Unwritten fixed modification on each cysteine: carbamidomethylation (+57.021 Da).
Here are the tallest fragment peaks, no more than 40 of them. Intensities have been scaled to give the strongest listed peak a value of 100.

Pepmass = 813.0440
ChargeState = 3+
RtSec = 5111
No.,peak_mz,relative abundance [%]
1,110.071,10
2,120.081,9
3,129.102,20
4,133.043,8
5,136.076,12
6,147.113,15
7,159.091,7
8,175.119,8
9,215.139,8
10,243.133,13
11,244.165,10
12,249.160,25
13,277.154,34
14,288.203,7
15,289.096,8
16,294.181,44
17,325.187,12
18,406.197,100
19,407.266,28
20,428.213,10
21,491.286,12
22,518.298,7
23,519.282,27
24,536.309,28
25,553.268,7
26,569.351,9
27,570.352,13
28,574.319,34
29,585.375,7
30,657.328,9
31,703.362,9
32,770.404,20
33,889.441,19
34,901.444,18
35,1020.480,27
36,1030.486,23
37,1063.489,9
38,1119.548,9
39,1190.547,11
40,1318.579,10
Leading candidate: LEREEIMECQVMWEPDSKK
Estimated probability: 99%
Also possible: none
Modifications: only the fixed ones
Formula: C103H165N27O35S3
Precursor error: -0.9 ppm
Cleavages seen: 10 of 18
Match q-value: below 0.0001
Taxon: Mus musculus
Precursor neutral mass: 2436.110 Da
Stretches of unproven order: L1-E2, R3-I6, C9-Q10, P15-K18
Fragment assignments: 129.102 (y1-H2O), 133.043 (immonium C(cam)), 147.113 (y1), 159.091 (immonium W), 215.139 (a2), 243.133 (b2), 428.213 (PDSK internal), 574.319 (y5), 703.362 (y6), 770.404 (b6), 889.441 (y7), 901.444 (b7), 1020.480 (y8), 1030.486 (b8), 1119.548 (y9), 1318.579 (b10)

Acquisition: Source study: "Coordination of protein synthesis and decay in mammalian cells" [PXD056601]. The origin of the sample is Mus musculus. The digesting enzyme was trypsin. The instrument in this experiment was Orbitrap Exploris 480; ions were fragmented by HCD.